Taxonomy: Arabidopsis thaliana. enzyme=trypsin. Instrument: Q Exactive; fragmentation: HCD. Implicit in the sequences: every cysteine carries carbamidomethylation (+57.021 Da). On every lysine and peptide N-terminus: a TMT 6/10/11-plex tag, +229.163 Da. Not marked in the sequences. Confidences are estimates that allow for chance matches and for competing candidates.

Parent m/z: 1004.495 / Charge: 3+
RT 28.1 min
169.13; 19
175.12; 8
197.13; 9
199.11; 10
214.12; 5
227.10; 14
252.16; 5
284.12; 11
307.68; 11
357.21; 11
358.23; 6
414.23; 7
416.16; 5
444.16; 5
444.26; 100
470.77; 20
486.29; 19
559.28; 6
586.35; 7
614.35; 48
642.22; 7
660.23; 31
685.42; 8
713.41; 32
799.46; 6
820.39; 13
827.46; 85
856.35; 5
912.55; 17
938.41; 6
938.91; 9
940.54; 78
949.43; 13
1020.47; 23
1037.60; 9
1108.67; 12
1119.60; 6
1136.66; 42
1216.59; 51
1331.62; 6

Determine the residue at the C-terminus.
Arginine (R)

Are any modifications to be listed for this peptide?
No, none to report.

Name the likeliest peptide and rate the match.
GAQQVNLPVPEGCTDPVAENFDPTAR - confident

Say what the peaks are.
175.12 → y1
444.26 → y4
559.28 → y5
820.39 → y7
949.43 → y8
1020.47 → y9
1216.59 → y11
1331.62 → y12
938.41 → y17 2+
358.23 → b2
486.29 → b3
614.35 → b4
713.41 → b5
827.46 → b6
940.54 → b7
1037.60 → b8
1136.66 → b9
214.12 → y4-NH3 2+
586.35 → a4
685.42 → a5
799.46 → a6
912.55 → a7
1108.67 → a9
169.13 → int. PV-CO
197.13 → int. PV
199.11 → int. PT
227.10 → int. PE
284.12 → int. PEG
444.16 → int. PEGC
660.23 → int. PEGCTD
938.91 → y17 2+ isotope

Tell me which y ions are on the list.
y1, y4, y5, y7, y8, y9, y11, y12 and y17.

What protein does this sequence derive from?
Ribulose bisphosphate carboxylase/oxygenase activase, chloroplastic (RCA, P10896), residues 439 to 464.